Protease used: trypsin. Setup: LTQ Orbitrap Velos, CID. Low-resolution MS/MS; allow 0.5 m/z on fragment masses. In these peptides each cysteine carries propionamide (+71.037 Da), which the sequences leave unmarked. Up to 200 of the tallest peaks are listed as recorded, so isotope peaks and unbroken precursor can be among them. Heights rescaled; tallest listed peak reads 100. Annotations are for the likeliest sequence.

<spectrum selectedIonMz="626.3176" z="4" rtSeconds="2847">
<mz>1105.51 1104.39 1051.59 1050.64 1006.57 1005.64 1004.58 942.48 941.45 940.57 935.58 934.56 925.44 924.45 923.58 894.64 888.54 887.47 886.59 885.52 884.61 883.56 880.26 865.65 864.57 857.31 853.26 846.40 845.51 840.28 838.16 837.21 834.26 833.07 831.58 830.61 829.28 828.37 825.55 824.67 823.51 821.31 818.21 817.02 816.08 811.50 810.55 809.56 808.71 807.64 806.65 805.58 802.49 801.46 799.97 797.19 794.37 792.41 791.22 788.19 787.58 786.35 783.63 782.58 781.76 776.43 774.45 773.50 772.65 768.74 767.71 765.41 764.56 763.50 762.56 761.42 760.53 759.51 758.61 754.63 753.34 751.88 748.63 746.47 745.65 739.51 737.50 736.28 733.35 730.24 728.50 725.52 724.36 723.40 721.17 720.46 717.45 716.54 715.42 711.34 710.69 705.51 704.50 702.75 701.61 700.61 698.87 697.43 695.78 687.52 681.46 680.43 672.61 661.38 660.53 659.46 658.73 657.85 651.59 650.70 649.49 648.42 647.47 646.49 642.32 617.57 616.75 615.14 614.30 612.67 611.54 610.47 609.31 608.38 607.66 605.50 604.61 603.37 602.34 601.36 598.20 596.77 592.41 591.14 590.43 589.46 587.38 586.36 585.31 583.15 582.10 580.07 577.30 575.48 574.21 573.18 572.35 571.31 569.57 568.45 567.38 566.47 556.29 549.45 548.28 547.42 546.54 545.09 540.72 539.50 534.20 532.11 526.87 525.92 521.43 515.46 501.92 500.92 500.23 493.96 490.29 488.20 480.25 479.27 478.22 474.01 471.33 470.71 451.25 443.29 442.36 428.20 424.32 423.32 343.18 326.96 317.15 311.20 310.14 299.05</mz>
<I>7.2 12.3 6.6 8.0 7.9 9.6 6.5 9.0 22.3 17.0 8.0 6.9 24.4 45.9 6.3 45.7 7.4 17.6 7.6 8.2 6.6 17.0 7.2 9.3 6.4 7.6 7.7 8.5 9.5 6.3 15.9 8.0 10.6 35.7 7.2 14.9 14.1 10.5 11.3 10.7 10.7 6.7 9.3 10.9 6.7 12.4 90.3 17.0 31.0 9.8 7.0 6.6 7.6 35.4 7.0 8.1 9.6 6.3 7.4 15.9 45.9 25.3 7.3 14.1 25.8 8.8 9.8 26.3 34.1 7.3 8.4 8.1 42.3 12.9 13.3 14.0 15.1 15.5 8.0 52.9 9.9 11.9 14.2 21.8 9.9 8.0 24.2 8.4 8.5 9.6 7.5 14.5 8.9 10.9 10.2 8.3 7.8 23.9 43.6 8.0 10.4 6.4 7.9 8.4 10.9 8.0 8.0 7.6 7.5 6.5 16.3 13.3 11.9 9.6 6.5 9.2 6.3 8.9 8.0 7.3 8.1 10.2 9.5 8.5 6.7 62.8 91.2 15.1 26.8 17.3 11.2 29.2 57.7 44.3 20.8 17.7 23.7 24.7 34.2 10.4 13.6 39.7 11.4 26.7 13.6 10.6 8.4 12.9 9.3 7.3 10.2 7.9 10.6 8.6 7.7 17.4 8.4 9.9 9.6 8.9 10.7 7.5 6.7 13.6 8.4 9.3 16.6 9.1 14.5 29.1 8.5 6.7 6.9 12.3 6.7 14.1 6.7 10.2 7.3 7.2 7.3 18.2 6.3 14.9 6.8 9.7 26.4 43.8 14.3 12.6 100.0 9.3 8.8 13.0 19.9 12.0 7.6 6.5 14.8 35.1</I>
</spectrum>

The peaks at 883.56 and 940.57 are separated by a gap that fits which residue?
The gap is 57.01, which matches glycine (G), residue mass 57.02.

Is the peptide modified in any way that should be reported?
Negative.

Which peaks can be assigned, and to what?
b4 343.18, y8++ 442.36, y17+++ 596.77, y5 602.34, y6 or b8 715.42, b15++ 746.47, y22+++ 754.63, y23+++ 787.58, b17-H2O++ 801.46, y15++ 808.71, b17++ 810.55, y8 883.56, y8 isotope 884.61, b10 887.47, b10 isotope 888.54, y17++ or b19++ 894.64, y9-NH3 923.58, y9 940.57

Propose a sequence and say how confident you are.
AAVTGDTVGDPYKDTAGPAINPMIK (very high)

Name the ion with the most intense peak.
The signal at m/z 442.36 corresponds to y8++, namely the last 8 residues (PAINPMIK), charge 2+.

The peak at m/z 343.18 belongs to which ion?
The m/z 343.18 peak is b4, meaning the first 4 residues (AAVT), charge 1+.

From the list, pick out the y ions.
y5, y8, y9, y15, y17, y22 and y23.